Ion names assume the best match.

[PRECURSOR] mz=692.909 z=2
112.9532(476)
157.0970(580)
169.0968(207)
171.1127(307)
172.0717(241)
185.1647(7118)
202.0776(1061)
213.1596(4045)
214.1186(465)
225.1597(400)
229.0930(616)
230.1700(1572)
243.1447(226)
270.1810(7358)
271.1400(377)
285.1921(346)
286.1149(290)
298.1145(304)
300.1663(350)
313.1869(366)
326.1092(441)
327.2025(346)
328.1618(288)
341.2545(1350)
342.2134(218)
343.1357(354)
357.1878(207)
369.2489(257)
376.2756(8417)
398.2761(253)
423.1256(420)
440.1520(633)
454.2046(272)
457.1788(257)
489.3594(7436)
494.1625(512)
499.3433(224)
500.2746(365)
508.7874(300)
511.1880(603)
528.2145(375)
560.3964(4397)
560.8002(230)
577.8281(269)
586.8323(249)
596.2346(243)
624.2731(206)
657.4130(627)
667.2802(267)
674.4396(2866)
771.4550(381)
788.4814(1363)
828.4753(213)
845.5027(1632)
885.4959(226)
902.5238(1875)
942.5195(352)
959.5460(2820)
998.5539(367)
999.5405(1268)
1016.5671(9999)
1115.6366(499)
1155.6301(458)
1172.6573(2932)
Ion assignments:
376.2756 → y1+ +K[TMT6plex]
489.3594 → y2+ +L
560.3964 → y3+ +A
674.4396 → y4+ +N
788.4814 → y5+ +N
845.5027 → y6+ +G
902.5238 → y7+ +G
959.5460 → y8+ +G
1016.5671 → y9+ +G
508.7874 → y9++
1115.6366 → y10+ +V
1172.6573 → y11+ +G
586.8323 → y11++
213.1596 → b2+ +VI
270.1810 → b3+ +G
369.2489 → b4+ +V
657.4130 → y4-NH3+
771.4550 → y5-NH3+
828.4753 → y6-NH3+
885.4959 → y7-NH3+
942.5195 → y8-NH3+
999.5405 → y9-NH3+
500.2746 → y9-NH3++
1155.6301 → y11-NH3+
185.1647 → a2+
341.2545 → a4+
157.0970 → internal-GV
171.1127 → internal-IG
172.0717 → internal-GN
214.1186 → internal-GVG
229.0930 → internal-NN
271.1400 → internal-GVGG
286.1149 → internal-GNN
327.2025 → internal-IGVG
343.1357 → internal-GGNN
230.1700 → tag ion
Top hit: VIGVGGGGNNALK[TMT6plex]
Confidence: 0.99
Mods: a TMT 6/10/11-plex tag on K13
Chemical formula: C57[13C]4H106N17[15N]O18
Monoisotopic mass: 1383.8037 Da
Intensity explained: 88%
Backbone bonds with an ion: 11 of 12
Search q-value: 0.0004
Residues whose order the peaks leave open: V1-I2

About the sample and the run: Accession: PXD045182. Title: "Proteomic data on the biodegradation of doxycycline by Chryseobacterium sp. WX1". Taxonomy: Chryseobacterium sp. P567. Recorded for this sample: strain: WX1; material: cells; time: 24 h; medium: doxycycline degradation medium. Digested with trypsin. The instrument was Orbitrap Exploris 480, and the fragmentation method was HCD.